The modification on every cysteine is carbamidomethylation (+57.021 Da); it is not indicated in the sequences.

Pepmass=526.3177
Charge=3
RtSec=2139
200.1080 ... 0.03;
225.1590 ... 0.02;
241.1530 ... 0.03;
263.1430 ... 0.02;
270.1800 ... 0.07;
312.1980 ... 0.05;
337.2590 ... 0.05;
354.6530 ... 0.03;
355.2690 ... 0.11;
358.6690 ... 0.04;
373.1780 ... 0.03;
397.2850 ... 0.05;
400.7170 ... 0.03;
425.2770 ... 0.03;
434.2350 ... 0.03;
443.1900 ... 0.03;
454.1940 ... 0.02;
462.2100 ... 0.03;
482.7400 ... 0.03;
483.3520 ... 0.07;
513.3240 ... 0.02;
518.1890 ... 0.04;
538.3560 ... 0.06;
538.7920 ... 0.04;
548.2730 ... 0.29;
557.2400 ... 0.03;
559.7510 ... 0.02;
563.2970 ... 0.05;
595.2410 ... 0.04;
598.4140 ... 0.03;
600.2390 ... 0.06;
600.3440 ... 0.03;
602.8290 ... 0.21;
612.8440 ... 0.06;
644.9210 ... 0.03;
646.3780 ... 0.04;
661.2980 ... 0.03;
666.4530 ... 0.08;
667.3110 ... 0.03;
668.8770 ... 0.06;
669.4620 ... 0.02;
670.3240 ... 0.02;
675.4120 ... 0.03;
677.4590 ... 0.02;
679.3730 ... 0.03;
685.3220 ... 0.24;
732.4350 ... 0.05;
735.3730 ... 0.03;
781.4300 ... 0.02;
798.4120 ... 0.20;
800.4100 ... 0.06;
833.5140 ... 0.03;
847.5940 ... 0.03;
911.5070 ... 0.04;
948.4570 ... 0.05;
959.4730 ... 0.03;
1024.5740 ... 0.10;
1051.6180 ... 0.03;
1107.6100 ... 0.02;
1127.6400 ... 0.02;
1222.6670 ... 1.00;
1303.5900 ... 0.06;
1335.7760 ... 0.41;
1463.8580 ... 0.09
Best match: IKIPTLILHGTQDK [99%]
Mods: none
Molecular formula: C72H125N19O20
Calculated monoisotopic mass: 1575.9348 Da
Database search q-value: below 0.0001
Source protein: Alpha/beta hydrolase fold protein (Fjoh_3736, A5FDH2)
Organism: Flavobacterium johnsoniae
Precursor neutral mass: 1575.931 Da
Order not fixed by the main ion series: P4-T5, G10-K14
Marked peaks:
m/z 225.1590: b2-NH3
m/z 337.2590: b3-H2O
m/z 355.2690: b3
m/z 373.1780: y3-NH3
m/z 425.2770: internal-IPTL
m/z 538.3560: internal-PTLIL
m/z 548.2730: y5
m/z 602.8290: y11-H2O++
m/z 666.4530: b6
m/z 667.3110: y6-H2O
m/z 685.3220: y6
m/z 732.4350: y13++
m/z 798.4120: y7
m/z 911.5070: y8
m/z 1024.5740: y9
m/z 1107.6100: y10-H2O
m/z 1222.6670: y11
m/z 1335.7760: y12
m/z 1463.8580: y13

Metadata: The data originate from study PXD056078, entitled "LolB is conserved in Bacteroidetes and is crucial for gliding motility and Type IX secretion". The sample originates from Flavobacterium johnsoniae. The proteins had been digested by trypsin. Which instrument? timsTOF Pro.